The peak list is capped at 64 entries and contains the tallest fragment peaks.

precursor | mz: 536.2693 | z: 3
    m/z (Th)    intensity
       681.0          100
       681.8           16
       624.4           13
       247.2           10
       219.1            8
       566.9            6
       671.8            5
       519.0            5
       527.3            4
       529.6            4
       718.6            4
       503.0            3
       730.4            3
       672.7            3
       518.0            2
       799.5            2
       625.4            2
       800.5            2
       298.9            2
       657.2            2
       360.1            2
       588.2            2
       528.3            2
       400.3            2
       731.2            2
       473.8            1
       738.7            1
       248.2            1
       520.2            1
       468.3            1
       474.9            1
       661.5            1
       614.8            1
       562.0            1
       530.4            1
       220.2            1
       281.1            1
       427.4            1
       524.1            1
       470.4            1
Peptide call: FVLDGEM(ox)PSFLHAK
ID confidence: high
Mods: oxidation on M7 | Calculated monoisotopic mass: 1605.7861 Da | Precursor mass error: -0.0 ppm | Explained intensity: 66% | Cleavages seen: 4 of 13 | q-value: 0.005 | Protein: Aconitase/3-isopropylmalate dehydratase large subunit alpha/beta/alpha domain-containing protein (KP509_21G089800, A0A8T2SE73) | Location: 244-257 | Protein's organism: Ceratopteris richardii | Neutral mass: 1605.786 Da | Order not shown by the fragments: G5-K14
Matched peaks: 219.1: a_2, 247.2: b_2, 566.9: y_10++, 624.4: y_11++, 671.8: y_12-H2O++, 681.0: y_12++, 730.4: y_13++

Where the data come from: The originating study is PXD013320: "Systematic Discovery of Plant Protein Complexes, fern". Origin (species): Ceratopteris richardii. The sample: run type: fraction series; material: frond extract; extract: native extract, size exclusion chromatography. Digested with trypsin. Instrument for these spectra: Orbitrap Fusion. The fragment scans are low resolution (about ±0.5 m/z).